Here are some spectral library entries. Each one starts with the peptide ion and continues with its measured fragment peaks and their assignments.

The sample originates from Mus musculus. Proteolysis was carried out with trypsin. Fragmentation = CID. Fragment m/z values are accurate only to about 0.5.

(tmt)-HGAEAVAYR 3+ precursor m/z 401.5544
-----
[143.2 1.59]
[171.2 1.86]
[175.2 3.98] y1
[184.3 2.10]
[198.8 1.33]
[212.8 3.92]
[230.4 3.86]
[234.3 6.27]
[248.3 13.68] b3++
[254.9 6.02] y4++
[282.3 1.31]
[284.6 1.97]
[290.4 2.42] y5++
[298.8 5.45]
[312.8 41.97] b4++
[313.6 1.85]
[334.4 2.25]
[338.3 12.35] y2
[339.4 4.19]
[340.4 1.33]
[343.3 1.74]
[347.5 1.36]
[348.4 94.87] b5++
[351.1 2.32]
[351.9 100.00]
[353.3 2.11]
[354.9 2.53] y6++
[366.3 11.68]
[367.3 6.90]
[368.6 1.85]
[374.5 1.58]
[375.2 33.40]
[376.5 1.49]
[377.5 1.40]
[380.3 5.76]
[381.4 1.95]
[383.2 2.12]
[383.9 20.57]
[385.2 2.66]
[386.7 2.10]
[388.8 1.23]
[390.4 1.21]
[391.4 1.29]
[392.7 7.13]
[395.1 3.83]
[395.8 31.69] prec-H2O+++
[397.3 1.39]
[409.3 43.68] y3
[410.2 5.96] y3 isotope
[424.4 3.92]
[430.3 2.38]
[433.4 7.82] b7++
[495.3 7.81] b3
[508.3 28.05] y4
[509.3 4.66] y4 isotope
[515.0 2.04] b8++
[523.4 1.30]
[525.0 1.33]
[579.3 19.23] y5
[580.2 4.41] y5 isotope
[624.4 7.89] b4
[695.3 12.52] b5
[696.3 2.27] b5 isotope
[708.4 8.29] y6
-----
ID confidence: high

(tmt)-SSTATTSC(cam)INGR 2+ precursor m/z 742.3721
-----
[230.1 6.27]
[281.1 4.19]
[282.1 3.38]
[289.2 3.37] a1
[317.2 8.16] b1
[329.1 4.40] y3-NH3
[346.2 2.59] y3
[376.2 2.31] a2
[380.7 5.54]
[404.2 7.74]
[415.2 3.28]
[424.0 3.53]
[459.0 6.67] y4
[477.2 3.53] a3
[487.1 3.43] b3-H2O
[504.0 5.75]
[505.2 13.04] b3
[548.2 2.54] a4
[558.2 2.71] b4-H2O
[576.2 16.61] b4
[602.1 2.42] y5-NH3
[618.1 2.42]
[619.1 7.97] y5
[677.2 14.90] b5
[687.9 2.82]
[689.1 2.47]
[690.1 6.35]
[696.9 20.41]
[706.1 8.92] y6
[707.1 2.34] y6 isotope
[711.5 13.40]
[716.0 2.35]
[718.3 5.03]
[720.4 62.35]
[724.5 18.12]
[725.8 3.83]
[727.3 12.88]
[733.4 100.00] prec-H2O++
[760.2 3.72] b6-H2O
[778.2 10.38] b6
[807.2 12.87] y7
[847.2 3.44] b7-H2O
[865.3 8.90] b7
[866.2 2.35] b7 isotope
[908.2 20.95] y8
[909.2 2.53] y8 isotope
[934.2 4.87]
[979.4 20.68] y9
[997.1 2.45]
[1007.1 4.57]
[1025.2 12.83] b8
[1047.2 2.37]
[1080.4 13.75] y10
[1138.5 14.38] b9
[1167.5 23.73] y11
[1252.3 5.78] b10
[1254.3 13.62]
[1309.4 6.73] b11
[1310.3 2.42] b11 isotope
[1325.3 11.71]
[1326.3 18.74]
[1327.3 14.42]
[1328.3 19.03]
[1329.5 19.30]
-----
ID confidence: high